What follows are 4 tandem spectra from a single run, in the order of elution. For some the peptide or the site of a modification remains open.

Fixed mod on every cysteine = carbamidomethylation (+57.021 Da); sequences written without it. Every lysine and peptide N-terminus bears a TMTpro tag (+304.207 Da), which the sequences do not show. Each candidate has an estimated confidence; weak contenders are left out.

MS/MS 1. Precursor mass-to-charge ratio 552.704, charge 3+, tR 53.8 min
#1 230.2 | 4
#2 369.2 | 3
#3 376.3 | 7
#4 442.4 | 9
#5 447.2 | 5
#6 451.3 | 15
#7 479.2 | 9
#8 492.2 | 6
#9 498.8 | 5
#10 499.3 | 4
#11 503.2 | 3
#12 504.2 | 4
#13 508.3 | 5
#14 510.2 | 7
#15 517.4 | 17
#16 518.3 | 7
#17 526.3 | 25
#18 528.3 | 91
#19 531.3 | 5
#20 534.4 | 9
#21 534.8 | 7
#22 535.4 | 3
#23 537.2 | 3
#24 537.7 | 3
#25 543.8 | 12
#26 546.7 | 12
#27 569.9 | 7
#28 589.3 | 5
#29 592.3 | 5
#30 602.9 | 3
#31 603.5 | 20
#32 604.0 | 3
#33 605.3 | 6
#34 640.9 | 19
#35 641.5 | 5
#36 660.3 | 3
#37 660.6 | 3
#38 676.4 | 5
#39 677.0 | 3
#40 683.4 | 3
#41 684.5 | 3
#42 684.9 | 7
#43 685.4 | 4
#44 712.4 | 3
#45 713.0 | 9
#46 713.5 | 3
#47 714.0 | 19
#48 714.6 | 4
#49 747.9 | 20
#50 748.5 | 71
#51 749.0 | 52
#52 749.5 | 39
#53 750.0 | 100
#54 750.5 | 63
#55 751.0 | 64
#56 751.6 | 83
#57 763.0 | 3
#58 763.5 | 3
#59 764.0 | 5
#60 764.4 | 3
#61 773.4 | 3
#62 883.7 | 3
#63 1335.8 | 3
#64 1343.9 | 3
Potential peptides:
- AAAAALKK [0.90]
Observed mass: 1655.090 Da | Residues the ladder does not order: none
Peak annotations:
#1 230.2 | 4 "none"
#2 369.2 | 3 "none"
#3 376.3 | 7 "b1"
#4 442.4 | 9 "y2^2+"
#5 447.2 | 5 "b2"
#6 451.3 | 15 "y1"
#7 479.2 | 9 "none"
#8 492.2 | 6 "none"
#9 498.8 | 5 "y3^2+"
#10 499.3 | 4 "none"
#11 503.2 | 3 "none"
#12 504.2 | 4 "none"
#13 508.3 | 5 "none"
#14 510.2 | 7 "none"
#15 517.4 | 17 "none"
#16 518.3 | 7 "none"
#17 526.3 | 25 "none"
#18 528.3 | 91 "none"
#19 531.3 | 5 "none"
#20 534.4 | 9 "y4^2+"
#21 534.8 | 7 "none"
#22 535.4 | 3 "none"
#23 537.2 | 3 "none"
#24 537.7 | 3 "none"
#25 543.8 | 12 "none"
#26 546.7 | 12 "p-18^3+"
#27 569.9 | 7 "y5^2+"
#28 589.3 | 5 "b4"
#29 592.3 | 5 "none"
#30 602.9 | 3 "none"
#31 603.5 | 20 "b7^2+"
#32 604.0 | 3 "none"
#33 605.3 | 6 "none"
#34 640.9 | 19 "y7^2+"
#35 641.5 | 5 "none"
#36 660.3 | 3 "b5"
#37 660.6 | 3 "none"
#38 676.4 | 5 "none"
#39 677.0 | 3 "none"
#40 683.4 | 3 "none"
#41 684.5 | 3 "none"
#42 684.9 | 7 "none"
#43 685.4 | 4 "none"
#44 712.4 | 3 "none"
#45 713.0 | 9 "none"
#46 713.5 | 3 "none"
#47 714.0 | 19 "none"
#48 714.6 | 4 "none"
#49 747.9 | 20 "none"
#50 748.5 | 71 "none"
#51 749.0 | 52 "none"
#52 749.5 | 39 "none"
#53 750.0 | 100 "none"
#54 750.5 | 63 "none"
#55 751.0 | 64 "none"
#56 751.6 | 83 "none"
#57 763.0 | 3 "none"
#58 763.5 | 3 "none"
#59 764.0 | 5 "none"
#60 764.4 | 3 "none"
#61 773.4 | 3 "b6"
#62 883.7 | 3 "y2"
#63 1335.8 | 3 "none"
#64 1343.9 | 3 "none"

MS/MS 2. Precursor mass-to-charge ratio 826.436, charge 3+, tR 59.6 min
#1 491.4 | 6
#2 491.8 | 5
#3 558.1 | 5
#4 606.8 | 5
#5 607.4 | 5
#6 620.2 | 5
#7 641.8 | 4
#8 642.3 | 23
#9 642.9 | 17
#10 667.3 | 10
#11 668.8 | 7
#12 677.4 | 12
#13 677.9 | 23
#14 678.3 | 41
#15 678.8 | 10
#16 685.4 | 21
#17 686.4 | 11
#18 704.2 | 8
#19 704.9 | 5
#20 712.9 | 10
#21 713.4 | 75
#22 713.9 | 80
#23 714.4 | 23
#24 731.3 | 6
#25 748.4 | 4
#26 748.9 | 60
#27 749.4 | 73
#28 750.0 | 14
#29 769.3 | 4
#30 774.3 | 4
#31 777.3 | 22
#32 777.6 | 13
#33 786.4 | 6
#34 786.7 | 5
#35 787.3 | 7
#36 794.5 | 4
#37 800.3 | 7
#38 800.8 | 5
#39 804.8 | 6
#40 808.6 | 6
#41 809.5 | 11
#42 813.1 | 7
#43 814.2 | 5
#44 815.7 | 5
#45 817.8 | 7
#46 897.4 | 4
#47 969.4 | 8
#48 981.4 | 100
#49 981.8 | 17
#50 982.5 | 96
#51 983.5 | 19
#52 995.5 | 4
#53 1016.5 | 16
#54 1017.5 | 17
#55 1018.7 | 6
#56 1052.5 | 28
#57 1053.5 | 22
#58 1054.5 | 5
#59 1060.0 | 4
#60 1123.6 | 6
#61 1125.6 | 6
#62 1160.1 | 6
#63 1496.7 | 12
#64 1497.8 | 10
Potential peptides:
- EPEVADAPVAAAAPAQPVGADAR [0.90]
Taxon: Streptomyces formicae | Observed mass: 2476.286 Da | Residues the ladder does not order: E1-A7, P8-A11, P14-Q16, P17-R23
Peak annotations:
#1 491.4 | 6 "y10^2+"
#2 491.8 | 5 "none"
#3 558.1 | 5 "none"
#4 606.8 | 5 "none"
#5 607.4 | 5 "none"
#6 620.2 | 5 "none"
#7 641.8 | 4 "none"
#8 642.3 | 23 "b3-18"
#9 642.9 | 17 "none"
#10 667.3 | 10 "y7-18"
#11 668.8 | 7 "b11-18^2+"
#12 677.4 | 12 "none"
#13 677.9 | 23 "none"
#14 678.3 | 41 "b11^2+"
#15 678.8 | 10 "none"
#16 685.4 | 21 "y7"
#17 686.4 | 11 "y7 isotope"
#18 704.2 | 8 "none"
#19 704.9 | 5 "none"
#20 712.9 | 10 "none"
#21 713.4 | 75 "none"
#22 713.9 | 80 "b12^2+"
#23 714.4 | 23 "none"
#24 731.3 | 6 "none"
#25 748.4 | 4 "none"
#26 748.9 | 60 "none"
#27 749.4 | 73 "b13^2+"
#28 750.0 | 14 "none"
#29 769.3 | 4 "none"
#30 774.3 | 4 "none"
#31 777.3 | 22 "none"
#32 777.6 | 13 "none"
#33 786.4 | 6 "none"
#34 786.7 | 5 "none"
#35 787.3 | 7 "none"
#36 794.5 | 4 "none"
#37 800.3 | 7 "none"
#38 800.8 | 5 "none"
#39 804.8 | 6 "none"
#40 808.6 | 6 "none"
#41 809.5 | 11 "none"
#42 813.1 | 7 "none"
#43 814.2 | 5 "none"
#44 815.7 | 5 "none"
#45 817.8 | 7 "none"
#46 897.4 | 4 "none"
#47 969.4 | 8 "none"
#48 981.4 | 100 "y10"
#49 981.8 | 17 "none"
#50 982.5 | 96 "none"
#51 983.5 | 19 "none"
#52 995.5 | 4 "none"
#53 1016.5 | 16 "b7"
#54 1017.5 | 17 "none"
#55 1018.7 | 6 "none"
#56 1052.5 | 28 "y11"
#57 1053.5 | 22 "y11 isotope"
#58 1054.5 | 5 "none"
#59 1060.0 | 4 "none"
#60 1123.6 | 6 "y12"
#61 1125.6 | 6 "none"
#62 1160.1 | 6 "none"
#63 1496.7 | 12 "b13"
#64 1497.8 | 10 "b13 isotope"

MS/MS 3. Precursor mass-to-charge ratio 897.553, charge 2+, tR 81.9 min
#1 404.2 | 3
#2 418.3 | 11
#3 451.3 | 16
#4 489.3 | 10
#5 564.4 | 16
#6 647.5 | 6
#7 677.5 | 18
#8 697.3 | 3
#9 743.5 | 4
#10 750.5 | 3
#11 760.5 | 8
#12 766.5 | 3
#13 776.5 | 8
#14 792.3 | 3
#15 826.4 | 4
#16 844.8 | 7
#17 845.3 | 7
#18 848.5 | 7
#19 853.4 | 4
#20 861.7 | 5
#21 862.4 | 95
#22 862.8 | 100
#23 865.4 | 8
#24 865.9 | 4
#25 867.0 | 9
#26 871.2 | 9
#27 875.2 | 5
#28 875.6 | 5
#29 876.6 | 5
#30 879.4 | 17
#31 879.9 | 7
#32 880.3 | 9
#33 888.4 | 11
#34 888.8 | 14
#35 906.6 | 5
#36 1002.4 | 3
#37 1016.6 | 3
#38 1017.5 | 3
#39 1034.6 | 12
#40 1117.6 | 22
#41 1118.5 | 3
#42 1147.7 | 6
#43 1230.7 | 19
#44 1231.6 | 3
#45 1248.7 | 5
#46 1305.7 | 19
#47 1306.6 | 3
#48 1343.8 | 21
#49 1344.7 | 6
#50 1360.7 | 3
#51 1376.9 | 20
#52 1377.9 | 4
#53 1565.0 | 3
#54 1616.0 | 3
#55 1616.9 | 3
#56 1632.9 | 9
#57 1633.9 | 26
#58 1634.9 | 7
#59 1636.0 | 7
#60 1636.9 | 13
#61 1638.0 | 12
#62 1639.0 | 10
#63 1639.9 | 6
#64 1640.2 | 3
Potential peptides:
- LAGTIQNDILK [0.99]
Observed mass: 1793.091 Da | Residues the ladder does not order: none
Peak annotations:
#1 404.2 | 3 "none"
#2 418.3 | 11 "b1"
#3 451.3 | 16 "y1"
#4 489.3 | 10 "b2"
#5 564.4 | 16 "y2"
#6 647.5 | 6 "b4"
#7 677.5 | 18 "y3"
#8 697.3 | 3 "none"
#9 743.5 | 4 "b5-17"
#10 750.5 | 3 "none"
#11 760.5 | 8 "b5"
#12 766.5 | 3 "none"
#13 776.5 | 8 "none"
#14 792.3 | 3 "none"
#15 826.4 | 4 "none"
#16 844.8 | 7 "none"
#17 845.3 | 7 "none"
#18 848.5 | 7 "none"
#19 853.4 | 4 "none"
#20 861.7 | 5 "none"
#21 862.4 | 95 "none"
#22 862.8 | 100 "none"
#23 865.4 | 8 "none"
#24 865.9 | 4 "none"
#25 867.0 | 9 "none"
#26 871.2 | 9 "none"
#27 875.2 | 5 "none"
#28 875.6 | 5 "none"
#29 876.6 | 5 "none"
#30 879.4 | 17 "none"
#31 879.9 | 7 "none"
#32 880.3 | 9 "none"
#33 888.4 | 11 "none"
#34 888.8 | 14 "p-18^2+"
#35 906.6 | 5 "y5"
#36 1002.4 | 3 "b7"
#37 1016.6 | 3 "y6-18"
#38 1017.5 | 3 "y6-17"
#39 1034.6 | 12 "y6"
#40 1117.6 | 22 "b8"
#41 1118.5 | 3 "b8 isotope"
#42 1147.7 | 6 "y7"
#43 1230.7 | 19 "b9"
#44 1231.6 | 3 "none"
#45 1248.7 | 5 "y8"
#46 1305.7 | 19 "y9"
#47 1306.6 | 3 "y9 isotope"
#48 1343.8 | 21 "b10"
#49 1344.7 | 6 "b10 isotope"
#50 1360.7 | 3 "none"
#51 1376.9 | 20 "y10"
#52 1377.9 | 4 "y10 isotope"
#53 1565.0 | 3 "none"
#54 1616.0 | 3 "none"
#55 1616.9 | 3 "none"
#56 1632.9 | 9 "none"
#57 1633.9 | 26 "none"
#58 1634.9 | 7 "none"
#59 1636.0 | 7 "none"
#60 1636.9 | 13 "none"
#61 1638.0 | 12 "none"
#62 1639.0 | 10 "none"
#63 1639.9 | 6 "none"
#64 1640.2 | 3 "none"

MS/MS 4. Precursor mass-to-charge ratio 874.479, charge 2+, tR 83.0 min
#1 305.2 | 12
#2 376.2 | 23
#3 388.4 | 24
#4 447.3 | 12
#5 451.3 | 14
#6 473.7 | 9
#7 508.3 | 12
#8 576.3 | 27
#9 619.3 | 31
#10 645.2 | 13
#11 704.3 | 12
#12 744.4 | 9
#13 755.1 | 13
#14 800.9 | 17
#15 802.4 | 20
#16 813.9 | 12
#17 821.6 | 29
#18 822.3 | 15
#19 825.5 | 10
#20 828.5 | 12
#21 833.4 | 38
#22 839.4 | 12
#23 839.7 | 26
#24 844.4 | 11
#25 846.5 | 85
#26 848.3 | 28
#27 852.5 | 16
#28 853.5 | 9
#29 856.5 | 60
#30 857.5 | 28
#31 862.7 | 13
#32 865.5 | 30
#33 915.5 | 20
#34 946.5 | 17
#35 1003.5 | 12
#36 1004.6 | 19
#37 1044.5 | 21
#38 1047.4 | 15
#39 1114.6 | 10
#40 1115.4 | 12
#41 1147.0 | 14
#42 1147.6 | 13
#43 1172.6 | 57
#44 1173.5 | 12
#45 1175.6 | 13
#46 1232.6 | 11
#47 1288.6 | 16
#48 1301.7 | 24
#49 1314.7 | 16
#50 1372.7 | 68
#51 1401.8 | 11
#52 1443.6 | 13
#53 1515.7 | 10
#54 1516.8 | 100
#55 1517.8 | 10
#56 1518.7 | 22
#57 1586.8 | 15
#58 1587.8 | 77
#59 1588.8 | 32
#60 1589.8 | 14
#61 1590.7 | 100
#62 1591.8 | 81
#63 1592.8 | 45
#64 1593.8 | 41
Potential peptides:
- EAEEAVAATIGNLR [0.50]
- QAEEASETFK [0.10]
- another sequence or form [0.40]
Different peptides fit this precursor.
Observed mass: 1746.943 Da
Peak annotations (best match):
#1 305.2 | 12 "none"
#2 376.2 | 23 "none"
#3 388.4 | 24 "none"
#4 447.3 | 12 "none"
#5 451.3 | 14 "none"
#6 473.7 | 9 "none"
#7 508.3 | 12 "none"
#8 576.3 | 27 "none"
#9 619.3 | 31 "none"
#10 645.2 | 13 "none"
#11 704.3 | 12 "none"
#12 744.4 | 9 "y7"
#13 755.1 | 13 "none"
#14 800.9 | 17 "none"
#15 802.4 | 20 "none"
#16 813.9 | 12 "none"
#17 821.6 | 29 "none"
#18 822.3 | 15 "none"
#19 825.5 | 10 "none"
#20 828.5 | 12 "none"
#21 833.4 | 38 "none"
#22 839.4 | 12 "none"
#23 839.7 | 26 "none"
#24 844.4 | 11 "none"
#25 846.5 | 85 "none"
#26 848.3 | 28 "none"
#27 852.5 | 16 "none"
#28 853.5 | 9 "none"
#29 856.5 | 60 "none"
#30 857.5 | 28 "none"
#31 862.7 | 13 "none"
#32 865.5 | 30 "p-18^2+"
#33 915.5 | 20 "b6-18"
#34 946.5 | 17 "none"
#35 1003.5 | 12 "none"
#36 1004.6 | 19 "b7"
#37 1044.5 | 21 "none"
#38 1047.4 | 15 "none"
#39 1114.6 | 10 "y11"
#40 1115.4 | 12 "none"
#41 1147.0 | 14 "none"
#42 1147.6 | 13 "none"
#43 1172.6 | 57 "none"
#44 1173.5 | 12 "none"
#45 1175.6 | 13 "none"
#46 1232.6 | 11 "none"
#47 1288.6 | 16 "none"
#48 1301.7 | 24 "none"
#49 1314.7 | 16 "y13"
#50 1372.7 | 68 "none"
#51 1401.8 | 11 "none"
#52 1443.6 | 13 "b12-17"
#53 1515.7 | 10 "none"
#54 1516.8 | 100 "none"
#55 1517.8 | 10 "none"
#56 1518.7 | 22 "none"
#57 1586.8 | 15 "none"
#58 1587.8 | 77 "none"
#59 1588.8 | 32 "none"
#60 1589.8 | 14 "none"
#61 1590.7 | 100 "none"
#62 1591.8 | 81 "none"
#63 1592.8 | 45 "none"
#64 1593.8 | 41 "none"

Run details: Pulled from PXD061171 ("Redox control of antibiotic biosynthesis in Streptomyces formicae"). Species of origin: Streptomyces formicae. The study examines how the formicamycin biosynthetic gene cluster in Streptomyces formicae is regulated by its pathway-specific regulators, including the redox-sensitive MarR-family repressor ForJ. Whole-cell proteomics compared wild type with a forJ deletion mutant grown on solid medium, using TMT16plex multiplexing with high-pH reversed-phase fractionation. The sample: material: whole-cell biomass; medium: SFM agar; time: 5 days growth. The protein sample was treated with trypsin for digestion. Spectra from Orbitrap Eclipse, fragmentation method CID. Fragment tolerance: 0.5 m/z.